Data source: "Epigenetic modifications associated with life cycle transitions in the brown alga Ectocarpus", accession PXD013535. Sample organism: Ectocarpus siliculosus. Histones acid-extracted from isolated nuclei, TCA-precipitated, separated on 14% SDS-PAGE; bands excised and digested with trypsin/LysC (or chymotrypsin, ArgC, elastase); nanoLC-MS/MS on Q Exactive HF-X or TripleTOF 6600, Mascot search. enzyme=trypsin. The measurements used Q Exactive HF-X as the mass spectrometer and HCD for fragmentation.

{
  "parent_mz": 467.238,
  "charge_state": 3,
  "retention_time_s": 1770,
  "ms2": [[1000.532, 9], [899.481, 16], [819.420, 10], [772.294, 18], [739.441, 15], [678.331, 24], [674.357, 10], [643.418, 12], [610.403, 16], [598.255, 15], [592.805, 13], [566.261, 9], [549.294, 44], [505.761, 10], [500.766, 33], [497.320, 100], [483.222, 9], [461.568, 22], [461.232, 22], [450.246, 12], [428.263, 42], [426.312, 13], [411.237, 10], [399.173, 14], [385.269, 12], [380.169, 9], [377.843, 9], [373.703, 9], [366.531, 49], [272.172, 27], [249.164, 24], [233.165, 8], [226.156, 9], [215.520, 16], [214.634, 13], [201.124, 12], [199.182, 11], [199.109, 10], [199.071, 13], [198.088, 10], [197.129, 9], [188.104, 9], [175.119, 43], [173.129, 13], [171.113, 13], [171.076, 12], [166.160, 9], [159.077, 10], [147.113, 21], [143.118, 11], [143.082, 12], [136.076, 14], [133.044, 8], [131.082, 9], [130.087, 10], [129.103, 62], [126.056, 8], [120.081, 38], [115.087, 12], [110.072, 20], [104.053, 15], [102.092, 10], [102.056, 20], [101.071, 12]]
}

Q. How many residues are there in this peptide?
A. Residue count: 12.

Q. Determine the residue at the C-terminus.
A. R, arginine.

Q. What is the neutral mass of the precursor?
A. M = (m/z − 1.00728) × 3 = 1398.692 Da.

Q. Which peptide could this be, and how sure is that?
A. {"QSSPTC(cam)ELPKPR": "99%"}

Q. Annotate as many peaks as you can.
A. 175.119 -> y1, 272.172 -> y2, 497.320 -> y4, 249.164 -> y4++, 610.403 -> y5, 739.441 -> y6, 899.481 -> y7, 450.246 -> y7++, 1000.532 -> y8, 500.766 -> y8++, 549.294 -> y9++, 366.531 -> y9+++, 592.805 -> y10++, 198.088 -> b2-H2O, 199.071 -> b2-NH3, 483.222 -> b5-H2O, 772.294 -> b7-H2O, 101.071 -> a1, 188.104 -> a2, 461.232 -> precursor-H2O+++, 461.568 -> precursor-NH3+++, 171.113 -> int PT-CO, 199.109 -> int PT, 226.156 -> int PK, 102.056 -> imm(E), 133.044 -> imm(C(cam))